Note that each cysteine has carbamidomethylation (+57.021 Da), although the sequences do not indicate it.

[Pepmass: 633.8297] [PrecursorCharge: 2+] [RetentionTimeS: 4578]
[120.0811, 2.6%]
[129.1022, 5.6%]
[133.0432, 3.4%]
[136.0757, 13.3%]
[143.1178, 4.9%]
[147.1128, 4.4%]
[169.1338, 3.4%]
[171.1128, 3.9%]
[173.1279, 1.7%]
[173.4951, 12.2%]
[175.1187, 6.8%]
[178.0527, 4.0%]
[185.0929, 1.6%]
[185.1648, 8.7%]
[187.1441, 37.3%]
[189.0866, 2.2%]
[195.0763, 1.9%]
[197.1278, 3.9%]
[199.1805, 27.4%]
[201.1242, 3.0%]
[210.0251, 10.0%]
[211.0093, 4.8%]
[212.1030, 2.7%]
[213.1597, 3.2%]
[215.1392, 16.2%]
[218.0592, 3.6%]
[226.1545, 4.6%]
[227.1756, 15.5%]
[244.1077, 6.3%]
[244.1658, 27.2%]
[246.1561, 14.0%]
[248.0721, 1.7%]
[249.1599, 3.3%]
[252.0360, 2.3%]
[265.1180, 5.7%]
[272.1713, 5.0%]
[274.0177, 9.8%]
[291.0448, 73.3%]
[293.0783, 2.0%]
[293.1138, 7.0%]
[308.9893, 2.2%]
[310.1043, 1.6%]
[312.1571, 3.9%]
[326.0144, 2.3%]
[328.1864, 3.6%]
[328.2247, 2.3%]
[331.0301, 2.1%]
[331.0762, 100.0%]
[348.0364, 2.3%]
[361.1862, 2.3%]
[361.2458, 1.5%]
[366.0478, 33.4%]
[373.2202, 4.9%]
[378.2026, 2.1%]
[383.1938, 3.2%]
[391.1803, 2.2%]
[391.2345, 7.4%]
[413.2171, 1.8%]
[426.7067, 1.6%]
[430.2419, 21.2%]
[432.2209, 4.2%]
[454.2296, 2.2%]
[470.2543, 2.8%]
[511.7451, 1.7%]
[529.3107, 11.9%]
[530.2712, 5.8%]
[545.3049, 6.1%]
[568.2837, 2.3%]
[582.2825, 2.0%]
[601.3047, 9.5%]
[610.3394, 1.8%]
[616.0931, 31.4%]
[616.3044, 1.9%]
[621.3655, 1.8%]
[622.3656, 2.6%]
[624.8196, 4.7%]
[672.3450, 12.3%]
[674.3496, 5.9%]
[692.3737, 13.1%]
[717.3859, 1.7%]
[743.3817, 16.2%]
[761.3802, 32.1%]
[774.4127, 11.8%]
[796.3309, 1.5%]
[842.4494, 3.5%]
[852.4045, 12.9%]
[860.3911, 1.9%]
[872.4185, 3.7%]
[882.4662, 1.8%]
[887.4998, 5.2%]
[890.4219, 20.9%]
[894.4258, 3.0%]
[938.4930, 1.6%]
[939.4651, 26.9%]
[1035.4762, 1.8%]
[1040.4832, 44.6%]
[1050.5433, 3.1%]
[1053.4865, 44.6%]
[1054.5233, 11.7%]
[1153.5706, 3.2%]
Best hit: LLTSCYVGPTR
Confidence: almost certain
Competing matches: none found
Mods: only the fixed ones
Elemental formula: C55H91N15O17S
Calculated mass: 1265.6438 Da
Precursor mass error: +0.8 ppm
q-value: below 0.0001
Observed mass: 1265.645 Da
Stretches of unproven order: P9-T10
Annotated peaks:
y1 175.1187
y3 373.2202
y4 430.2419
y5 529.3107
y6 692.3737
y7 852.4045
y7^2 426.7067
y9 1040.4832
y10 1153.5706
b2 227.1756
b3 328.2247
y4-NH3 413.2171
y9-H2O^2 511.7451
y10-H2O^2 568.2837
a2 199.1805
prec-H2O^2 624.8196
imm. C(cam) 133.0432
imm. Y 136.0757

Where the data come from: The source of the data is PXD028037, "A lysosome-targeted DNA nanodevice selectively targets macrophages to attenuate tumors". The origin of the sample is Mus musculus. Enzyme used for proteolysis: trypsin. Instrument = Orbitrap Fusion Lumos; fragmentation = HCD.